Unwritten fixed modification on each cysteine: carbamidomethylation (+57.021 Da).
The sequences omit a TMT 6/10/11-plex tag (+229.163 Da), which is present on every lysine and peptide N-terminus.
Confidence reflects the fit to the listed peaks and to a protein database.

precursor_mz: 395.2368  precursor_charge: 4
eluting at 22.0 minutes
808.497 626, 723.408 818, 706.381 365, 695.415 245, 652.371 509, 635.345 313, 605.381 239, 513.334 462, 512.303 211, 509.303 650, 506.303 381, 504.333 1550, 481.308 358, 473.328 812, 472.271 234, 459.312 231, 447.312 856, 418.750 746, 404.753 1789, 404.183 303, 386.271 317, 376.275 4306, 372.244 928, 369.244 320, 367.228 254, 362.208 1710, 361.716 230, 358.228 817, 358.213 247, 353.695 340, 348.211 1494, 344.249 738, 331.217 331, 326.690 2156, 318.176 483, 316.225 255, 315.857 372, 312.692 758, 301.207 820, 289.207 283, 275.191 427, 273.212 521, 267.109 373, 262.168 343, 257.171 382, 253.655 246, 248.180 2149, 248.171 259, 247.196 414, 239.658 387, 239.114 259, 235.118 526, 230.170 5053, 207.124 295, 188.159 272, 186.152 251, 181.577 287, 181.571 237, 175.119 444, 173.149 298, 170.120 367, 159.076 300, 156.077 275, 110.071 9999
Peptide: RHEAIHTGAK
Estimated confidence: 0.99
Modified residues: only the fixed ones; Molecular formula: C63[13C]8H118N20[15N]2O18; Monoisotopic mass: 1576.9204 Da; Explained intensity: 60%; Bond coverage: 9 of 9; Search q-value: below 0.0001; From protein: Myc-associated zinc finger protein (Maz, P56671); Species: Mus musculus; Residues the ladder does not order: none
Peak labels:
mz,ion
110.071,imm H
159.076,int TG
230.170,tag ion
239.114,int HT
253.655,b(2)-NH3^2+
262.168,b(2)^2+
267.109,int HE
318.176,b(3)-NH3^2+
326.690,b(3)^2+
353.695,b(4)-NH3^2+
362.208,b(4)^2+
376.275,y(1)
386.271,b(1)
418.750,b(5)^2+
447.312,y(2)
504.333,y(3)
506.303,b(2)-NH3
605.381,y(4)
635.345,b(3)-NH3
652.371,b(3)
695.415,a(4)
706.381,b(4)-NH3
723.408,b(4)

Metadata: Species of origin: Mus musculus. Experimental condition: strain: C57BL/6J background; material: hippocampus; time: postnatal day 20; extract: total proteome (phospho-enrichment flow-through), high-pH reversed-phase fraction; tmt mix: 5 control and 5 Ndr1/2 double knockout hippocampi; fraction: high-pH fraction 4. Protease used: trypsin. Which instrument and fragmentation? Orbitrap Eclipse and HCD.